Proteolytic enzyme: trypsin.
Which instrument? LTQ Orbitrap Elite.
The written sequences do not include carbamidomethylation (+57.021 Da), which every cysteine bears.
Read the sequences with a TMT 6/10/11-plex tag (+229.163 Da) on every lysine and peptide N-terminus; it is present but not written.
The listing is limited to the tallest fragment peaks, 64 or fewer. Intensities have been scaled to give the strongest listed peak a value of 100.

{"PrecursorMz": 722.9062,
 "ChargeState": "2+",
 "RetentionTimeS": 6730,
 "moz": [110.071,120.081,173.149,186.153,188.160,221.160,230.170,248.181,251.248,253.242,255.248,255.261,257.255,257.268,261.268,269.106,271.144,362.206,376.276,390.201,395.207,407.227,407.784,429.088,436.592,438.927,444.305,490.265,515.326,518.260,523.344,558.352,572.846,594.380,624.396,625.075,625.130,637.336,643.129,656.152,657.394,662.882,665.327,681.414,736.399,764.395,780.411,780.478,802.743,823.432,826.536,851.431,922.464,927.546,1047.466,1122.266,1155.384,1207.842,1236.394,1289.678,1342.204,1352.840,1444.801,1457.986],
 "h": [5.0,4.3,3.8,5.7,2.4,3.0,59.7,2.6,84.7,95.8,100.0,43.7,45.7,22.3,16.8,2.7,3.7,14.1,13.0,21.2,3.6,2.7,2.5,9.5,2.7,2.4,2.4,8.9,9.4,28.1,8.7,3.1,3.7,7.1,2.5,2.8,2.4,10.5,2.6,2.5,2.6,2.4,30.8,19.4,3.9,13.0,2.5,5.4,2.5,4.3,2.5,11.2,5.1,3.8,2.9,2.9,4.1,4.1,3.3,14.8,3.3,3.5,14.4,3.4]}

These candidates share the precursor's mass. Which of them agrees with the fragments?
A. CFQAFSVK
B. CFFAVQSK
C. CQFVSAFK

Pick C, CQFVSAFK. Number of matched b and y ions: 4 for A, 2 for B and 12 for C.

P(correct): 99%
Explained peaks: 120.081 (Imm-F), 230.170 (tag ion), 362.206 (a1), 376.276 (y1), 390.201 (b1), 490.265 (a2), 518.260 (b2), 523.344 (y2), 594.380 (y3), 637.336 (a3), 665.327 (b3), 681.414 (y4), 736.399 (a4), 764.395 (b4), 780.478 (y5), 823.432 (a5), 851.431 (b5), 922.464 (b6), 927.546 (y6), 1444.801 (prec)